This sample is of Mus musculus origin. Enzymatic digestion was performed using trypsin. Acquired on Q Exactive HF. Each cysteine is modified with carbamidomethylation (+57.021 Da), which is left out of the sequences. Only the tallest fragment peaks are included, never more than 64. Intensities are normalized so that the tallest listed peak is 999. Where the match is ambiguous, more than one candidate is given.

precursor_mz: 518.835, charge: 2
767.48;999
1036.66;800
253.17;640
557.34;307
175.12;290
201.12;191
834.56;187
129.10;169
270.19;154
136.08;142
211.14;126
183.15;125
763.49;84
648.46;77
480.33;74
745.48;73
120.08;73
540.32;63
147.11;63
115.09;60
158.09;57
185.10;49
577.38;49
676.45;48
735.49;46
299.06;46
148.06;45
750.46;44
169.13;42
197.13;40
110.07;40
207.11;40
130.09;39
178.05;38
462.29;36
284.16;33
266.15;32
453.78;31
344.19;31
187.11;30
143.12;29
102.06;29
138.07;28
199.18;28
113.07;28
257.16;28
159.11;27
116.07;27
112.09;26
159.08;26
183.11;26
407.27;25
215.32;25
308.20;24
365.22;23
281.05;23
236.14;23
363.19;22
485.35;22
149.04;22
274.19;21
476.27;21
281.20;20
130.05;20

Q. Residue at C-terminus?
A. Arginine (R)

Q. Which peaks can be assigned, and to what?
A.
175.12	y1+
274.19	y2+
557.34	y5+
767.48	y7+
462.29	y8++
270.19	b2+
480.33	b4+
577.38	b5+
676.45	b6+
763.49	b7+
158.09	y1-NH3+
257.16	y2-NH3+
344.19	y3-NH3+
540.32	y5-NH3+
453.78	y8-NH3++
253.17	b2-NH3+
745.48	b7-H2O+
648.46	a6+
735.49	a7+
1036.66	precursor+
159.11	int(VS-CO)
169.13	int(PV-CO)
183.15	int(PL-CO)
187.11	int(VS)
197.13	int(PV)
211.14	int(PL)
266.15	int(PVS-H2O)
284.16	int(PVS)
308.20	int(PLP)
407.27	int(PLPV)
112.09	imm R-NH3

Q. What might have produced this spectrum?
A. LRPLPVSVR (very strong)

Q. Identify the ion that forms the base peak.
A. m/z 767.48, ion y7+, the last 7 residues (PLPVSVR), charge 1+.

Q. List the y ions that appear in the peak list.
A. y1, y2, y5, y7 and y8.

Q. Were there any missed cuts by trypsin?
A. No.